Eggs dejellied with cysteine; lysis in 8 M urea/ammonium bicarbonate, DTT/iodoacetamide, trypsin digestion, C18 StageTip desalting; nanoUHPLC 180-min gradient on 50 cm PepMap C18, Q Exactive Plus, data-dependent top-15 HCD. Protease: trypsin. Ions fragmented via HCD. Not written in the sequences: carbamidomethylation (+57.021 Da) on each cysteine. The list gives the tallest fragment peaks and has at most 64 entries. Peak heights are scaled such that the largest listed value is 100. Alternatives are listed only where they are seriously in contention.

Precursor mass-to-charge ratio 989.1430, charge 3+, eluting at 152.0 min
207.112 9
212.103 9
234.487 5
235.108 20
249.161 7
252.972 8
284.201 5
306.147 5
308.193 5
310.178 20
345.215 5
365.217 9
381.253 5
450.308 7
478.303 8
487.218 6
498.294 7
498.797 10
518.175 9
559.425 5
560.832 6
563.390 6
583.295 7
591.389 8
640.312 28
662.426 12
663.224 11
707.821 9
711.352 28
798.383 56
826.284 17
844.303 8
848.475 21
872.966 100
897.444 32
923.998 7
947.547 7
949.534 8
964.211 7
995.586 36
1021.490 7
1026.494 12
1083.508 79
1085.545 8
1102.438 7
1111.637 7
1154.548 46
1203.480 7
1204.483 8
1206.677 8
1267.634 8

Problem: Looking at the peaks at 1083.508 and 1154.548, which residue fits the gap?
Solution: Between the peaks lies a gap of 71.040, matching alanine (A), for which the residue mass is 71.037.

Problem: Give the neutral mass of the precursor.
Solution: It comes to 2964.407 Da, via (m/z − 1.00728) × 3.

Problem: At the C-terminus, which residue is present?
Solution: K = lysine.

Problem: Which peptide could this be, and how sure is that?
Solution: ATDDDYYYLTPPLGLLAGEVSAGCLYK (99%)

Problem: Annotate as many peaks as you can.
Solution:
310.18,y2+
365.22,int PPLG
381.25,int PLGL
478.30,int PPLGL
518.18,b5+
583.30,y4+
591.39,int PPLGLL
640.31,y5+
663.22,b6-H2O+
711.35,y6+
798.38,y7+
826.28,b7-H2O+
844.30,b7+
872.97,y17++
897.44,y8+
1026.49,y9+
1083.51,y10+
1102.44,b9-H2O+
1154.55,y11+
1203.48,b10-H2O+
1204.48,b10-H2O+ isotope
1267.63,y12+

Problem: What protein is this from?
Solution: Class II aldolase/adducin N-terminal domain-containing protein (NEMVEDRAFT_v1g204900, A7S0I0), residues 259 to 285.